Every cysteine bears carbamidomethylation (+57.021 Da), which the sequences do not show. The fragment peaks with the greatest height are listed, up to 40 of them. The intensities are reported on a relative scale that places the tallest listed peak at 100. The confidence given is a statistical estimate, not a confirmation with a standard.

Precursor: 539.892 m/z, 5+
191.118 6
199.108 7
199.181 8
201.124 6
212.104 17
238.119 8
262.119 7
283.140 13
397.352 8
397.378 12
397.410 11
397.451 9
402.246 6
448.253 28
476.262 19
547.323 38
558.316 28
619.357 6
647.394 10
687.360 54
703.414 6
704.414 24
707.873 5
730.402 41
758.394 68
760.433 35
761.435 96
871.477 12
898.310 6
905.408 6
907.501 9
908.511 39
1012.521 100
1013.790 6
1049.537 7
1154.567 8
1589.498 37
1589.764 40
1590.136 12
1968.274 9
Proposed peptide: RAFTPNAIIGSGPTTAKPEIDHVFR
Estimated confidence: good
Modified residues: none; Calculated mass: 2694.4242 Da; Matched intensity: 39%; Bond coverage: 6 of 24; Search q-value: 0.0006; From protein: Dolichyl-diphosphooligosaccharide--protein glycosyltransferase subunit 2 (G4LWX4); Taxon: Schistosoma mansoni; Neutral mass: 2694.424 Da; Order taken from the database: R1-T4, P5-N6, I9-K17, P18-D21, H22-R25
Annotation: 1012.521 [y8] | 758.394 [b7] | 687.360 [b6] | 730.402 [a7] | 558.316 [y4] | 476.262 [b4] | 283.140 [internal-PNA] | 871.477 [b8]
Probable co-eluting peptide: GLFGGVVSVSR (2+), giving 448.253 [y4] | 547.323 [y5] | 703.414 [y7] | 760.433 [y8] | 907.501 [y9]

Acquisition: Origin (species): Schistosoma mansoni. Recorded for this sample: material: esophageal fragment; time: adult, 45 days after mouse infection. Peptides were generated by digestion with trypsin.